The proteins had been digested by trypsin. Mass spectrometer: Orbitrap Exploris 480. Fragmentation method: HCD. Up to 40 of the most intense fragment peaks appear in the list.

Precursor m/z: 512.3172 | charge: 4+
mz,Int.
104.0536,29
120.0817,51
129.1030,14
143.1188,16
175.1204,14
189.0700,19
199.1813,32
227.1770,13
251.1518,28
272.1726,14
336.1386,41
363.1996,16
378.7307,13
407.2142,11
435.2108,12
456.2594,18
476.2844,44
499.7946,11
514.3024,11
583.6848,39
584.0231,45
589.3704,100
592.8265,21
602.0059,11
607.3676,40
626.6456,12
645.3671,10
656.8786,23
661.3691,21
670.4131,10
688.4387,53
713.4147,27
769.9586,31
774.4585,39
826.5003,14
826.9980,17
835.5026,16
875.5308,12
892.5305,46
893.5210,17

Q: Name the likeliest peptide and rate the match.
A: IIAPLLLKADLEPQTVRR
Confidence: 99%
Other contenders: -

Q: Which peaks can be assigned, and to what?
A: y15(3+)+i (584.0231) | y16(3+) (607.3676) | y15(3+) (583.6848) | a2 (199.1813) | y13(2+) (769.9586) | y12(2+) (713.4147) | y11(2+) (656.8786) | y10(2+) (592.8265) | y14(2+)+i (826.9980) | y14(2+) (826.5003) | y1 (175.1204) | y6(2+) (378.7307) | b2 (227.1770) | y8(2+) (499.7946)
Likely also present: MGFVIITSR (2+, m/z 512.29): b2 (189.0700) | b3 (336.1386) | y3 (363.1996) | b4 (435.2108) | y4 (476.2844) | y5 (589.3704) | y6 (688.4387) | y8 (892.5305)